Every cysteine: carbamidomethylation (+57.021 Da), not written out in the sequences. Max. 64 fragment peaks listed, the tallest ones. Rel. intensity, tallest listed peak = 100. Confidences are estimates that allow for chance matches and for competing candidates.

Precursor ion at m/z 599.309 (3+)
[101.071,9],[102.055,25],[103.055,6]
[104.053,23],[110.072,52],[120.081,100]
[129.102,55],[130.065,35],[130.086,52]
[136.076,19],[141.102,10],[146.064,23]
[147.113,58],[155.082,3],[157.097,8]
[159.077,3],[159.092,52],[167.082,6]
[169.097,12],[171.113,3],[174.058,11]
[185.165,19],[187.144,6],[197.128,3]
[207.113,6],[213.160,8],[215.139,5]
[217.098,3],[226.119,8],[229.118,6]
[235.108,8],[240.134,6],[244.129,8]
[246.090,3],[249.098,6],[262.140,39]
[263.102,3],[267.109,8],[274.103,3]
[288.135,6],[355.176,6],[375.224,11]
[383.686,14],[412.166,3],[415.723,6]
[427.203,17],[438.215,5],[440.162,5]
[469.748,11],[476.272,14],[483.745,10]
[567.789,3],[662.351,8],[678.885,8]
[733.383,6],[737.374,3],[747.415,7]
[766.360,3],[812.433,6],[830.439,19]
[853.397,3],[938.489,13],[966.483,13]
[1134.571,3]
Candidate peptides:
#1 [+42.0106]-MEHGLRSIPAWTLDK [0.99]
Theoretical neutral mass: 1794.9087 Da; Intensity explained: 70%; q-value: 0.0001; Precursor neutral mass: 1794.905 Da
Fragment annotation: [(147.113, "y1 +K"), (262.140, "y2 +D"), (375.224, "y3 +L"), (476.272, "y4 +T"), (662.351, "y5 +W"), (733.383, "y6 +A"), (830.439, "y7 +P"), (415.723, "y7^2+"), (678.885, "y12^2+"), (747.415, "y13^2+ +H"), (174.058, "b1 +[+42.0106]-M"), (440.162, "b3 +EH"), (766.360, "b6 +GLR"), (383.686, "b6^2+"), (853.397, "b7 +S"), (427.203, "b7^2+"), (966.483, "b8 +I"), (483.745, "b8^2+"), (1134.571, "b10 +PA"), (567.789, "b10^2+"), (129.102, "y1-H2O"), (130.086, "y1-NH3"), (244.129, "y2-H2O"), (812.433, "y7-H2O"), (146.064, "a1"), (412.166, "a3"), (938.489, "a8"), (141.102, "internal-PA-CO"), (169.097, "internal-PA"), (171.113, "internal-GL"), (187.144, "internal-TL-CO"), (197.128, "internal-TL-H2O"), (215.139, "internal-TL"), (229.118, "internal-LD"), (249.098, "internal-EH-H2O"), (267.109, "internal-EH"), (288.135, "internal-WT"), (355.176, "internal-PAW"), (102.055, "imm(E)"), (104.053, "imm(M)"), (110.072, "imm(H)"), (159.092, "imm(W)")]

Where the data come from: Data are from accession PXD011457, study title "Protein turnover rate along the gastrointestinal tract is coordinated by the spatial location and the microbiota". The sample was obtained from Mus musculus. Sample conditions: fraction: SAX fraction pH 3. Digestion was done with trypsin. Dissociation method: HCD.